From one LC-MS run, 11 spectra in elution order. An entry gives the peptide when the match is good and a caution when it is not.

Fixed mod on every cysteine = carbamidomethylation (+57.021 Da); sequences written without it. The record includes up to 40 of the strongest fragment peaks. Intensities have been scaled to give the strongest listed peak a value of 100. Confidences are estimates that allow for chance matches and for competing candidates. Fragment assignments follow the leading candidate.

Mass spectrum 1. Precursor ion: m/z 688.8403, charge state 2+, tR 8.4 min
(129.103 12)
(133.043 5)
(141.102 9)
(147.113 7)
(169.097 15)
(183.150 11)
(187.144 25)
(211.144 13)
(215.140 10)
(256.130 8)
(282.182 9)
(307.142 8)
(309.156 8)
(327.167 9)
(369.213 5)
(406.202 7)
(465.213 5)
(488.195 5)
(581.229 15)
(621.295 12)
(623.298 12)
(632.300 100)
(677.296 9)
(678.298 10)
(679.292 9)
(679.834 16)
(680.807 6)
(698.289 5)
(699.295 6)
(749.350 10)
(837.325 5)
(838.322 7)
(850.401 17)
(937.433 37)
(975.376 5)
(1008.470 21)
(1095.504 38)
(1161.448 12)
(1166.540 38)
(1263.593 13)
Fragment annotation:
| m/z | ion |
|---|---|
| 406.202 | y4 |
| 621.295 | y6 |
| 749.350 | y7 |
| 850.401 | y8 |
| 937.433 | y9 |
| 1008.470 | y10 |
| 1095.504 | y11 |
| 1166.540 | y12 |
| 1263.593 | y13 |
| 632.300 | y13++ |
| 211.144 | b2 |
| 282.182 | b3 |
| 369.213 | b4 |
| 623.298 | y13-H2O++ |
| 183.150 | a2 |
| 679.834 | prec-H2O++ |
| 141.102 | internal PA-CO |
| 169.097 | internal PA |
| 256.130 | internal PAS |
| 327.167 | internal PASA |
Match: IPASASTQSQGSSR (confidence 0.99)

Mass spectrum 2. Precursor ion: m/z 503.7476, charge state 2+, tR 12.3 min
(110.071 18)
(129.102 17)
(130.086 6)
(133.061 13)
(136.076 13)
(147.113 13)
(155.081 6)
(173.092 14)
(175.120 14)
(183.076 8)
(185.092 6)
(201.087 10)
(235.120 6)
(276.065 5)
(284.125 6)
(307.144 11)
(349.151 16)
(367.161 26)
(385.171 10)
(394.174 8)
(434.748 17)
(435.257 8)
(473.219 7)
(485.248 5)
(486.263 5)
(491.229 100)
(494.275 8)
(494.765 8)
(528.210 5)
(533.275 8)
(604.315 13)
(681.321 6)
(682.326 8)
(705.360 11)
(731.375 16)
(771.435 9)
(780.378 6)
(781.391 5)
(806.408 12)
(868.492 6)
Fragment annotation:
| m/z | ion |
|---|---|
| 147.113 | y1 |
| 307.144 | y2 |
| 394.174 | y3 |
| 491.229 | y4 |
| 604.315 | y5 |
| 705.360 | y6 |
| 806.408 | y7 |
| 201.087 | b2 |
| 129.102 | y1-H2O |
| 130.086 | y1-NH3 |
| 473.219 | y4-H2O |
| 183.076 | b2-H2O |
| 284.125 | b3-H2O |
| 385.171 | b4-H2O |
| 173.092 | a2 |
| 185.092 | internal PS |
Match: EATTIPSCK (confidence 0.99)

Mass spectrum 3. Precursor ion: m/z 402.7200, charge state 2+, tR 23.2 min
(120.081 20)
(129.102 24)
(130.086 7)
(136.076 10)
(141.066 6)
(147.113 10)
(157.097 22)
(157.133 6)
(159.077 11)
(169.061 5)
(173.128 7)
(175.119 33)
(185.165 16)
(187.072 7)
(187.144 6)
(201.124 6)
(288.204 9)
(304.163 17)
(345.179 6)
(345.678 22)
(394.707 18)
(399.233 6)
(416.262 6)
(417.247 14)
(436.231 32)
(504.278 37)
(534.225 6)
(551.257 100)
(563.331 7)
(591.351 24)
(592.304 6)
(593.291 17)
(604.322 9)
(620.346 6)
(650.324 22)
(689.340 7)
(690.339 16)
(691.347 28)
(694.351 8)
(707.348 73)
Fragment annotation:
| m/z | ion |
|---|---|
| 175.119 | y1 |
| 288.204 | y2 |
| 417.247 | y3 |
| 504.278 | y4 |
| 187.072 | b2 |
| 399.233 | y3-H2O |
| 169.061 | b2-H2O |
| 159.077 | a2 |
Match: ADISEIR picked at isotope +1 (confidence 0.85); alternatively anything else (confidence 0.15)

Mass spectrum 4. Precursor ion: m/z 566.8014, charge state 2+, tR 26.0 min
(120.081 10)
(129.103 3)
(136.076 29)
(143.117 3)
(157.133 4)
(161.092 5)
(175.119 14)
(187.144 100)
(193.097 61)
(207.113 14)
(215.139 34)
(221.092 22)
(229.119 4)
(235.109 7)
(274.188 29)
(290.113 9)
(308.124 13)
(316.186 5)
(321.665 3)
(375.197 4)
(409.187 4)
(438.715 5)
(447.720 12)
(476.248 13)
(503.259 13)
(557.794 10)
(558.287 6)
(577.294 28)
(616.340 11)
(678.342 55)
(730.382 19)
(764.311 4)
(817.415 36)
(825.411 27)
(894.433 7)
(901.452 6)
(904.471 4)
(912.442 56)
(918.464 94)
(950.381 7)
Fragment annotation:
| m/z | ion |
|---|---|
| 175.119 | y1 |
| 274.188 | y2 |
| 503.259 | y4 |
| 616.340 | y5 |
| 730.382 | y6 |
| 817.415 | y7 |
| 918.464 | y8 |
| 215.139 | b2 |
| 316.186 | b3 |
| 187.144 | a2 |
| 557.794 | prec-H2O++ |
| 558.287 | prec-NH3++ |
Match: TLTSNLNDVR (confidence 0.99)
Likely co-fragmented peptide: GYSFTTTAER [z=2] - b2 221.092, b3 308.124, y3 375.197, y4 476.248, y5 577.294, y6 678.342, y7 825.411, y8 912.442

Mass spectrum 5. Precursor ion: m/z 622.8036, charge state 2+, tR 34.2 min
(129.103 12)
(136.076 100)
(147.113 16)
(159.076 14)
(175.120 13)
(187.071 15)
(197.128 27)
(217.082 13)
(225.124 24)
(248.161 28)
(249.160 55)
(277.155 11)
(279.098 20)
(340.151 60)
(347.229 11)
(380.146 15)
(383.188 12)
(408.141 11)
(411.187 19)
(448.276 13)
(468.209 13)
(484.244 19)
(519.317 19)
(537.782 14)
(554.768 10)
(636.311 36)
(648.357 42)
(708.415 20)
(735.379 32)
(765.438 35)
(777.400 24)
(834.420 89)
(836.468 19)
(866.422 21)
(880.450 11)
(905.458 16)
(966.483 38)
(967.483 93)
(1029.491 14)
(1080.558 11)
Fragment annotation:
| m/z | ion |
|---|---|
| 147.113 | y1 |
| 248.161 | y2 |
| 347.229 | y3 |
| 448.276 | y4 |
| 519.317 | y5 |
| 648.357 | y6 |
| 777.400 | y7 |
| 834.420 | y8 |
| 905.458 | y9 |
| 225.124 | b2 |
| 340.151 | b3 |
| 411.187 | b4 |
| 468.209 | b5 |
| 129.103 | y1-H2O |
| 197.128 | a2 |
Match: (pyro)-QLDAGEEATVTK (confidence 0.99)
Likely co-fragmented peptide: TDYMVGSYGPR [z=2] - y1 175.120, b2 217.082, b3 380.146, y6 636.311, y7 735.379, y8 866.422

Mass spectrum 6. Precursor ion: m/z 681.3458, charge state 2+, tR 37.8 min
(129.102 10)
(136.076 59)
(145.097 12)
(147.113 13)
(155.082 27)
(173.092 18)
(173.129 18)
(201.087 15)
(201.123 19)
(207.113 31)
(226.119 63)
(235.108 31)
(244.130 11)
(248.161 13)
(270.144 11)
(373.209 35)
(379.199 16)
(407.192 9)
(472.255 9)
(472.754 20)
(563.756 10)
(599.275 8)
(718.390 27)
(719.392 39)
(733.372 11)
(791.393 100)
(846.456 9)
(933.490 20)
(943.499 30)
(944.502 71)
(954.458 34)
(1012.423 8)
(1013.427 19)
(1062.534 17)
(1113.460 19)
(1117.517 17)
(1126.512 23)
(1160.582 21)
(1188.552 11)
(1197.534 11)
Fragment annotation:
| m/z | ion |
|---|---|
| 147.113 | y1 |
| 733.372 | y7 |
| 846.456 | y8 |
| 933.490 | y9 |
| 1062.534 | y10 |
| 201.087 | b2 |
| 129.102 | y1-H2O |
| 173.092 | a2 |
Match: EAVESLEEAGLSK (confidence 0.90)

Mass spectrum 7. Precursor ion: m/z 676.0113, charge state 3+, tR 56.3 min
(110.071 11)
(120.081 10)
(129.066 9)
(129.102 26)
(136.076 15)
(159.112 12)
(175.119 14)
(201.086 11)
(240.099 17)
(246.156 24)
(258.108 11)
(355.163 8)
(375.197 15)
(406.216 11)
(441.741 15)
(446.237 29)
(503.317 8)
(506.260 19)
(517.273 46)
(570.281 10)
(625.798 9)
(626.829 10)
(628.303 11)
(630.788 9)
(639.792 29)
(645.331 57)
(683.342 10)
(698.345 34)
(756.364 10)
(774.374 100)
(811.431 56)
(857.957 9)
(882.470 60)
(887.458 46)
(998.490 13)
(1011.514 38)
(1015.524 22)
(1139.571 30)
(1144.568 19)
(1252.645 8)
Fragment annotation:
| m/z | ion |
|---|---|
| 175.119 | y1 |
| 246.156 | y2 |
| 375.197 | y3 |
| 446.237 | y4 |
| 517.273 | y5 |
| 645.331 | y6 |
| 774.374 | y7 |
| 887.458 | y8 |
| 1015.524 | y9 |
| 1144.568 | y10 |
| 698.345 | b6 |
| 811.431 | b7 |
| 406.216 | b7++ |
| 882.470 | b8 |
| 441.741 | b8++ |
| 1011.514 | b9 |
| 506.260 | b9++ |
| 1139.571 | b10 |
| 570.281 | b10++ |
| 1252.645 | b11 |
| 626.829 | b11++ |
| 628.303 | y6-NH3 |
| 756.364 | y7-H2O |
| 998.490 | y9-NH3 |
| 201.086 | internal AE |
| 240.099 | internal QE-H2O |
| 258.108 | internal QE |
| 355.163 | internal PQE |
Match: KPQETNLAEQLEQAAEAR (confidence 0.99)

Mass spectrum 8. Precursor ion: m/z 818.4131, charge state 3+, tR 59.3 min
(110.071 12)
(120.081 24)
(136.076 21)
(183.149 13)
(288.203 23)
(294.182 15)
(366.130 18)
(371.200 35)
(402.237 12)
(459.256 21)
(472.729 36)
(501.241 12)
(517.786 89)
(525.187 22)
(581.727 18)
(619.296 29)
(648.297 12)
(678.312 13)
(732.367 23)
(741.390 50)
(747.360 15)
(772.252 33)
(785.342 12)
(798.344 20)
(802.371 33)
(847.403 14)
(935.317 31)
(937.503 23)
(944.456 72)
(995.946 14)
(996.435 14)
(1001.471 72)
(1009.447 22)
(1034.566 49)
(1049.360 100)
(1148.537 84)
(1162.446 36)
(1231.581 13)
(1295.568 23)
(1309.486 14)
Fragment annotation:
| m/z | ion |
|---|---|
| 288.203 | y2 |
| 741.390 | y7 |
| 371.200 | y7++ |
| 937.503 | y9 |
| 1034.566 | y10 |
| 517.786 | y10++ |
| 1009.447 | b9 |
| 294.182 | internal PPV |
| 678.312 | internal PEPEPQ |
Match: TTEPEPEPQPIAEPPVPPSGDLR (confidence 0.60); alternatively anything else (confidence 0.40)

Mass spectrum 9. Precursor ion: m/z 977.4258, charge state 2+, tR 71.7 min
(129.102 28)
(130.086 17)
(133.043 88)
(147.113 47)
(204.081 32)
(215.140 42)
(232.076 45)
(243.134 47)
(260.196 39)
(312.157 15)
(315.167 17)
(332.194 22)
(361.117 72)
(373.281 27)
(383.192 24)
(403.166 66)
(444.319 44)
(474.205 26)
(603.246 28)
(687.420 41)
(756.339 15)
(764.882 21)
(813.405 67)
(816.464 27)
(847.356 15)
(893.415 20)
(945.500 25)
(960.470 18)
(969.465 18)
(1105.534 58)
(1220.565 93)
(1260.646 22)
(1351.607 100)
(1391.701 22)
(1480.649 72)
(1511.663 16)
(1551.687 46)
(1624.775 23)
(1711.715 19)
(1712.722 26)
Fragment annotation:
| m/z | ion |
|---|---|
| 147.113 | y1 |
| 260.196 | y2 |
| 373.281 | y3 |
| 444.319 | y4 |
| 687.420 | y6 |
| 816.464 | y7 |
| 945.500 | y8 |
| 1105.534 | y9 |
| 1220.565 | y10 |
| 1351.607 | y11 |
| 1480.649 | y12 |
| 1551.687 | y13 |
| 1711.715 | y14 |
| 243.134 | b2 |
| 403.166 | b3 |
| 474.205 | b4 |
| 603.246 | b5 |
| 129.102 | y1-H2O |
| 130.086 | y1-NH3 |
| 847.356 | y14-H2O++ |
| 215.140 | a2 |
| 204.081 | internal CA-CO |
| 232.076 | internal CA |
| 361.117 | internal ECA |
| 133.043 | immonium C(cam) |
| 1712.722 | y14 iso1 |
Match: LECAEMDCEEGWALLK (confidence 0.99)

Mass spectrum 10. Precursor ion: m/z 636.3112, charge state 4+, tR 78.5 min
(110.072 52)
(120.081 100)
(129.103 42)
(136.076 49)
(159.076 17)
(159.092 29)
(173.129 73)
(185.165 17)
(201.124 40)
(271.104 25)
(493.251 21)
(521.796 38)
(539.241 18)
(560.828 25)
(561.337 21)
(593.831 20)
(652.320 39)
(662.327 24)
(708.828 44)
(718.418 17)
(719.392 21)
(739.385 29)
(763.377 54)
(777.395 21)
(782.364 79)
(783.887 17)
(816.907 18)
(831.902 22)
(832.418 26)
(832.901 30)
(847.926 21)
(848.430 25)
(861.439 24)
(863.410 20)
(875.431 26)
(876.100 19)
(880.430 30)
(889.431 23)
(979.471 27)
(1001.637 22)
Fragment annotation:
| m/z | ion |
|---|---|
| 719.392 | y6 |
| 848.430 | y7 |
| 493.251 | y8++ |
| 708.828 | y12++ |
| 782.364 | y13++ |
| 831.902 | y14++ |
| 539.241 | b4 |
| 652.320 | b5 |
| 880.430 | b7 |
| 863.410 | b7-NH3 |
| 110.072 | immonium H |
| 120.081 | immonium F |
Match: QCHLLLDVFNSTEHELTVCAR (confidence 0.90)

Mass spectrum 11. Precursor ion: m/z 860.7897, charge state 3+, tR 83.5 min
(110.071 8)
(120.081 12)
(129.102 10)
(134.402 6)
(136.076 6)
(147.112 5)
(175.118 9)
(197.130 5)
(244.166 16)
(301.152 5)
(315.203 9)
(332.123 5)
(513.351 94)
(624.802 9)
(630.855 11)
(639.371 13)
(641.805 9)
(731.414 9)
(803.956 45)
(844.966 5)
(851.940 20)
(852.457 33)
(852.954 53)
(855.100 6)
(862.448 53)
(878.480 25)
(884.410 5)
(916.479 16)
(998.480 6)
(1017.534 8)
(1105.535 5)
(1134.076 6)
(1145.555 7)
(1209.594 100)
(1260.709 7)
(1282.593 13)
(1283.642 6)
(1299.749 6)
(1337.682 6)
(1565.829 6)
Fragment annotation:
| m/z | ion |
|---|---|
| 147.112 | y1 |
| 244.166 | y2 |
| 315.203 | y3 |
| 916.479 | y8 |
| 1145.555 | y10 |
| 1282.593 | y11 |
| 641.805 | y11++ |
| 851.940 | y15++ |
| 1017.534 | y18++ |
| 301.152 | b3 |
| 731.414 | b7 |
| 878.480 | b8 |
| 129.102 | y1-H2O |
| 855.100 | prec-NH3+++ |
| 110.071 | immonium H |
| 120.081 | immonium F |
Match: KGDFVALFPPLIHNDPEIFDAPK (confidence 0.90)

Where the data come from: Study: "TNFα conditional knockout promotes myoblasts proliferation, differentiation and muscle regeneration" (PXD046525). The origin of the sample is Mus musculus. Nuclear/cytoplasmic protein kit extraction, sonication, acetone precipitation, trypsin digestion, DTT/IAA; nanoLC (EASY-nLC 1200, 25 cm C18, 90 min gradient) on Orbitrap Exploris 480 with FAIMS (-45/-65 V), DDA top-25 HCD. Recorded for this sample: material: primary myoblasts; genotype: floxed control (Tnf flox); time: 2 days differentiation; extract: cytoplasmic protein fraction. The protease used was trypsin. MS/MS on Orbitrap Exploris 480, fragmentation by HCD.